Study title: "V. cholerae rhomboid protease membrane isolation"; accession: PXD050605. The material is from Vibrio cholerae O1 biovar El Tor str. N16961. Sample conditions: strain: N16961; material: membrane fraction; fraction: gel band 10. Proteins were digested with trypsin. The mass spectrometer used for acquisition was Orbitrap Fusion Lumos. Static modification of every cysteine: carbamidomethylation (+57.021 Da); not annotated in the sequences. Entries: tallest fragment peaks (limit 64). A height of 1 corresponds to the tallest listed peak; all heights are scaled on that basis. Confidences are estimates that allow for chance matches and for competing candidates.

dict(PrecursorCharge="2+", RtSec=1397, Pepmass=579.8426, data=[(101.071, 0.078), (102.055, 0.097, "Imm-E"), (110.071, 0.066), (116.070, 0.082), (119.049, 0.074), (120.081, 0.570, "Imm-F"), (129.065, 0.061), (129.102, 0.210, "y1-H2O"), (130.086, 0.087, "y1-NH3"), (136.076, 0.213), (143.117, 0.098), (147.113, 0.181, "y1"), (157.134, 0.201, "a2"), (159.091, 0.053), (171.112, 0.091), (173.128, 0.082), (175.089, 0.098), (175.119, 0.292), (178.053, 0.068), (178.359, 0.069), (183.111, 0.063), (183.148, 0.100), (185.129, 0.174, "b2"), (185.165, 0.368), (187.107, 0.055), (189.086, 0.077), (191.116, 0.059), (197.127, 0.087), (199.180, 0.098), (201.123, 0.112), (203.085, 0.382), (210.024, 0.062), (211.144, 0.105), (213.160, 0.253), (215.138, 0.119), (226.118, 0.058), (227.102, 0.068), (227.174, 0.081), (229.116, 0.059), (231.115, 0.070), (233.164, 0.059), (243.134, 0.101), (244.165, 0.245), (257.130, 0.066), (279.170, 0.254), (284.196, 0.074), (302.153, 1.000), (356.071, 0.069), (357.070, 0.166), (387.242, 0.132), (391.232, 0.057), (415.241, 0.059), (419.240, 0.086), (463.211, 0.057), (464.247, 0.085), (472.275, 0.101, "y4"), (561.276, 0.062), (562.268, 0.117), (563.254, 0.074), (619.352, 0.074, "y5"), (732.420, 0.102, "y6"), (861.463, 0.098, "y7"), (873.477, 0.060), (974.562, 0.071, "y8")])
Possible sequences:
* AIIEIFPDLK (confidence 99%)
Error: +0.9 ppm | Intensity explained: 23% | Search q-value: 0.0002 | Taxon: Vibrio cholerae | Order not fixed by the main ion series: A1-I2, P7-L9